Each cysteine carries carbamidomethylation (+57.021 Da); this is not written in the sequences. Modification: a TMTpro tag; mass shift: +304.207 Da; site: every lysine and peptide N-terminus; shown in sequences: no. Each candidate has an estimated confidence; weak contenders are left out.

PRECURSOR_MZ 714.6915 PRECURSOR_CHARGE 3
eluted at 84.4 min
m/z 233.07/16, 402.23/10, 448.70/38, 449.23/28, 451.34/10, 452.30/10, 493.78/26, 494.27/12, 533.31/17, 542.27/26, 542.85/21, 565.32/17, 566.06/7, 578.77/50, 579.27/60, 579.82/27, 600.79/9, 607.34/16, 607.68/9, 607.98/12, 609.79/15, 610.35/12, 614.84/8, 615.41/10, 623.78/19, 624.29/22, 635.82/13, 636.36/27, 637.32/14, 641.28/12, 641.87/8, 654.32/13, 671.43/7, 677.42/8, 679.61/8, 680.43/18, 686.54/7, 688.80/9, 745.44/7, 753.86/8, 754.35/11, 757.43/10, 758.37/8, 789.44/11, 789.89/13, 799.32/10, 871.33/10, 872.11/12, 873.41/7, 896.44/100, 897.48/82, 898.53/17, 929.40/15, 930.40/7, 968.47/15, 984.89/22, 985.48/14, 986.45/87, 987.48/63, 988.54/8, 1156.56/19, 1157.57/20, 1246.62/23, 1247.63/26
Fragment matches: y3 (402.23), y4 (565.32), y5 (636.36), y6 (799.32), y7 (896.44), y7^2 (448.70), y9 (1156.56), y9^2 (579.27), y10^2 (607.34), y11^2 (635.82), b1 (452.30), b3 (686.54), b4 (757.43), b6 (929.40), b7 (986.45), b8^2 (542.27), b9 (1246.62), b9^2 (624.29), b11^2 (754.35), b12^2 (789.44), b7-18 (968.47), b8-18^2 (533.31), b9-18^2 (614.84), y5 isotope (637.32), b6 isotope (930.40), b7 isotope (987.48)
Candidate sequences:
* FSFADGGPYPYAYQVR 99%
PTMs: only the fixed ones | Formula: C96[13C]7H141N21[15N]2O27 | Protein: FAD-binding protein (KY5_6674, A0A291QJE3) | Protein positions: 91-106

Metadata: Sampled organism(s): Streptomyces formicae. The sample: material: whole-cell biomass; medium: SFM agar; time: 5 days growth. Protein cleavage by trypsin. Instrument: Orbitrap Eclipse, CID. The fragment scans are low resolution (about ±0.5 m/z).